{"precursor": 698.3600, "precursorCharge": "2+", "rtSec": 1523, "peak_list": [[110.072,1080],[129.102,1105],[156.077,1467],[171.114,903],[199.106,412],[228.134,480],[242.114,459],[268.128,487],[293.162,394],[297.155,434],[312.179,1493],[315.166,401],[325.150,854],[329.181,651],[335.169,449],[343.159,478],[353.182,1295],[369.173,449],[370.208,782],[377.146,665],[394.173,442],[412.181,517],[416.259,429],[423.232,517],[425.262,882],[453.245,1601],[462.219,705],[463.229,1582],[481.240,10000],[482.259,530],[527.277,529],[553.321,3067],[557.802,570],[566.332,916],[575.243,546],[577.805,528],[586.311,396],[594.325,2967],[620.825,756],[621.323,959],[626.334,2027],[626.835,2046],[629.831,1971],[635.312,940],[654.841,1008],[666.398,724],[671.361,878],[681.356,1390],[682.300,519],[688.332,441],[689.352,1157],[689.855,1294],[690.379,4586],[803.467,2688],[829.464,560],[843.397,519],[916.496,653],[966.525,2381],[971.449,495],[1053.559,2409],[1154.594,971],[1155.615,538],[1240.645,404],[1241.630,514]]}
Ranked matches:
1. SGPTSYLHQIRH	very strong, 99%
Elemental formula: C61H94N20O18 | Monoisotopic mass: 1394.7055 Da | Mass error: -0.0 ppm | Bonds covered: 11 of 11
Explained peaks:
110.072	imm(H)
156.077	y1
171.114	internal PT-CO
199.106	internal PT
242.114	b3
312.179	y2
315.166	a4
325.150	b4-H2O
343.159	b4
412.181	b5-H2O
425.262	y3
527.277	y8++
553.321	y4
575.243	b6-H2O
577.805	y9++
620.825	b11++
621.323	b11++ 13C
626.334	y10++
626.835	y10++ 13C
654.841	y11++
688.332	b7-H2O
689.352	prec-H2O++
689.855	prec-NH3++
690.379	y5
803.467	y6
843.397	b8
966.525	y7
971.449	b9
1053.559	y8
1154.594	y9
1240.645	b11

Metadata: The sample: run type: standard. Precursors were fragmented using HCD. Sample: chemically synthesised peptides.